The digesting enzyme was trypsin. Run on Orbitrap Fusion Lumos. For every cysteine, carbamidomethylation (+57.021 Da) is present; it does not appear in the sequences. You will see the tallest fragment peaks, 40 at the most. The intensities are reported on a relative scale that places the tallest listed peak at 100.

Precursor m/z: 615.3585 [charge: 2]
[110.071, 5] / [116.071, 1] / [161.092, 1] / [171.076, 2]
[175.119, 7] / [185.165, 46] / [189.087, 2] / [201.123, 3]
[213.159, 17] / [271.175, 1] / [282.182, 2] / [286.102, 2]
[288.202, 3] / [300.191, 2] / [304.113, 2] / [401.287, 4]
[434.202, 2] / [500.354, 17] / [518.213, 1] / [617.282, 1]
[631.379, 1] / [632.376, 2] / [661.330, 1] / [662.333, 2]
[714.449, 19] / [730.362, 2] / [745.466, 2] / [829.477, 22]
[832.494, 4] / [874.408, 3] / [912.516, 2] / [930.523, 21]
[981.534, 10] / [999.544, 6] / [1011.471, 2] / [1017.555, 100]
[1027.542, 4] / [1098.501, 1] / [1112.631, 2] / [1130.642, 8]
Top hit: VLSTDVDVILR
P(correct): 0.99
Elemental formula: C54H96N14O18 | Monoisotopic mass: 1228.7027 Da | Precursor error: -0.2 ppm | Intensity explained: 87% | Bonds covered: 9 of 10 | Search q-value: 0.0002 | Order not fixed by the main ion series: V6-D7
Explained peaks: 161.09 internal ST-CO, 171.08 internal ST-H2O, 175.12 y1+, 185.17 a2+, 189.09 internal ST, 201.12 internal LS, 213.16 b2+, 271.18 y2-NH3+, 282.18 b3-H2O+, 286.10 internal STD-H2O, 288.20 y2+, 300.19 b3+, 304.11 internal STD, 401.29 y3+, 500.35 y4+, 714.45 y6+, 730.36 b7+, 829.48 y7+, 912.52 y8-H2O+, 930.52 y8+, 999.54 y9-H2O+, 1017.56 y9+, 1112.63 y10-H2O+, 1130.64 y10+